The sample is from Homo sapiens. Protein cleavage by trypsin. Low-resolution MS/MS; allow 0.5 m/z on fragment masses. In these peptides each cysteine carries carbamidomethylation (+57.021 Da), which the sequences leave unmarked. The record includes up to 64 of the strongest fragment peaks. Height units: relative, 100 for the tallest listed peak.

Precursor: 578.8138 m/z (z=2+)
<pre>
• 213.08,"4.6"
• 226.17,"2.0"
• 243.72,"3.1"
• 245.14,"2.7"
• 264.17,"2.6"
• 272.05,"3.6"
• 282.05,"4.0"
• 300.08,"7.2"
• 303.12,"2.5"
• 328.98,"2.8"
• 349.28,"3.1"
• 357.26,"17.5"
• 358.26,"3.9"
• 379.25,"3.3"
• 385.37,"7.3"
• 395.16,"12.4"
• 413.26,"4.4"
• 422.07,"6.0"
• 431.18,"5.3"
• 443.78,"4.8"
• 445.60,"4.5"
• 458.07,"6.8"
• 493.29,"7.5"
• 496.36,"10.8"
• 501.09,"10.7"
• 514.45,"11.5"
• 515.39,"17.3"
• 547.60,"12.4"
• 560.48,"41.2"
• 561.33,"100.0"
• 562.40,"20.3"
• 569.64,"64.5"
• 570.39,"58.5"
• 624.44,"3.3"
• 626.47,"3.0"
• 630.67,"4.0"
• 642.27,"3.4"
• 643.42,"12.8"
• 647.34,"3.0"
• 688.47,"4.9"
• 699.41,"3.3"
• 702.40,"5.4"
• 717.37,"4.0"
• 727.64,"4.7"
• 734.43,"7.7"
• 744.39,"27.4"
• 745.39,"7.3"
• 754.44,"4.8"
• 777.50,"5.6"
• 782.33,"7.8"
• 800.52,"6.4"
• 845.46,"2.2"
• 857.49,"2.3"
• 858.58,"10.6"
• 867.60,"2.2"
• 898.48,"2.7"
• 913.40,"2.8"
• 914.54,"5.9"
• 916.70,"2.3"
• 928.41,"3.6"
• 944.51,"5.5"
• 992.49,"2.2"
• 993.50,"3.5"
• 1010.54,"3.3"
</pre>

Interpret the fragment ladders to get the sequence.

From precursor m/z 578.8138 and charge 2+, the neutral mass comes to 1155.613 Da.

Reading the y ions from the C-terminus, with water plus a proton (19.018) as the start:
y(n) 357.26: +338.24 = an unread stretch
y(n) 515.39: +158.13 = possibly A + S, or G + T (order not shown)
y(n) 643.42: +128.03 = K/Q
y(n) 744.39: +100.97 = T
y(n) 857.49: +113.10 = L/I
y(n) 944.51: +87.02 = S
What is left from the last y ion to MH+: 212.11 = possibly D + P, or L/I + V (order not shown)

Beginning at a proton (1.007), read the b ions from the N-terminus:
b2 213.08: +212.07 = possibly D + P, or L/I + V (order not shown)
b3 300.08: +87.00 = S
b4 413.26: +113.18 = L/I
b5 514.45: +101.19 = T
b6 642.27: +127.82 = K/Q
b7 699.41: +57.14 = G
b8 800.52: +101.11 = T
b10 1010.54: +210.02 = possibly L/I + P (order not shown)
From the end of the b ladder to the whole peptide (MH+, less water): 128.07 = K/Q

Combined: <212.07>SLT(K/Q)GT<210.02>(K/Q). These steps give only the mass of each gap. Leu and Ile weigh the same, so both are written L.

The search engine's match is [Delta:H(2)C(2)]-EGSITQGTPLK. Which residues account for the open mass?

The gap of 212.07 is [Delta:H(2)C(2)]-EG, calculated 212.080.
The gap of 210.02 is PL, calculated 210.137.
Peptide mass: 1155.614 Da (calculated).

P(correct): 0.85
Assigned peaks: 213.08 [b2] | 272.05 [a3] | 282.05 [b3-18] | 300.08 [b3] | 357.26 [y3] | 358.26 [y3 iso1] | 385.37 [a4] | 395.16 [b4-18] | 413.26 [b4] | 496.36 [b5-18] | 514.45 [b5] | 515.39 [y5] | 569.64 [parent-18^2+] | 624.44 [b6-18] | 626.47 [y6-17] | 642.27 [b6] | 643.42 [y6] | 699.41 [b7] | 744.39 [y7] | 745.39 [y7 iso1] | 782.33 [b8-18] | 800.52 [b8] | 857.49 [y8] | 944.51 [y9] | 992.49 [b10-18] | 993.50 [b10-17] | 1010.54 [b10]